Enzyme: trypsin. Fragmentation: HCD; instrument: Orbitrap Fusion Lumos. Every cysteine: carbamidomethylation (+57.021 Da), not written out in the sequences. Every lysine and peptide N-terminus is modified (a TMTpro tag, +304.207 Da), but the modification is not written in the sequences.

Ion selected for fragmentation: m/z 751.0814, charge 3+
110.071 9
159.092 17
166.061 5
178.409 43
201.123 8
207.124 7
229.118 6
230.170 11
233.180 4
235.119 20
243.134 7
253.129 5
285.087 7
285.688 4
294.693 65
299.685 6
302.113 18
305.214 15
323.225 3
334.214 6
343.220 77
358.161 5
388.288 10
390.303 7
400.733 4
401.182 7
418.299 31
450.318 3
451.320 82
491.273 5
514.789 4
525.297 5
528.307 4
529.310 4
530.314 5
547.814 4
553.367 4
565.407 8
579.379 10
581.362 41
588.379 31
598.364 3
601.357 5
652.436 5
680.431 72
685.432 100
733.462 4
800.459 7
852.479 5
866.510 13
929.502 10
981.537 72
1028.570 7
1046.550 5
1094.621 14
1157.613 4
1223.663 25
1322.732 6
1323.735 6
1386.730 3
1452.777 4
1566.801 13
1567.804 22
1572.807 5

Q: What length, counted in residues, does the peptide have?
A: Residues: 13.

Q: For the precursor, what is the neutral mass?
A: 2250.222 Da, found by subtracting 1.00728 from the m/z and multiplying the difference by 3.

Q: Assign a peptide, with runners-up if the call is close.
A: {"LYVWDLEVEDPHK": "99%"}

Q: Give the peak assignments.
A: 451.320 -> y1 | 588.379 -> y2 | 294.693 -> y2²⁺ | 685.432 -> y3 | 343.220 -> y3²⁺ | 800.459 -> y4 | 400.733 -> y4²⁺ | 929.502 -> y5 | 1028.570 -> y6 | 514.789 -> y6²⁺ | 1157.613 -> y7 | 418.299 -> b1 | 581.362 -> b2 | 680.431 -> b3 | 866.510 -> b4 | 981.537 -> b5 | 1094.621 -> b6 | 1223.663 -> b7 | 1322.732 -> b8 | 1566.801 -> b10 | 390.303 -> a1 | 553.367 -> a2 | 652.436 -> a3 | 201.123 -> int DL-CO | 207.124 -> int PH-CO | 229.118 -> int DL | 235.119 -> int PH | 243.134 -> int LE | 302.113 -> int WD | 358.161 -> int DLE | 401.182 -> int VWD | 110.071 -> imm H | 159.092 -> imm W | 305.214 -> intact tag | 1323.735 -> b8 M+1 | 1567.804 -> b10 M+1

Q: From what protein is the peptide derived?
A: Polycomb protein EED (EED, O75530), residues 386 to 398.

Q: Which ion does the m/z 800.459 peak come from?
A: The ion y4 accounts for m/z 800.459: the last 4 residues (DPHK), charge 1+.

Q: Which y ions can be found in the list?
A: y1, y2, y3, y4, y5, y6 and y7.

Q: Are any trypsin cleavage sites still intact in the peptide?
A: Count: 0.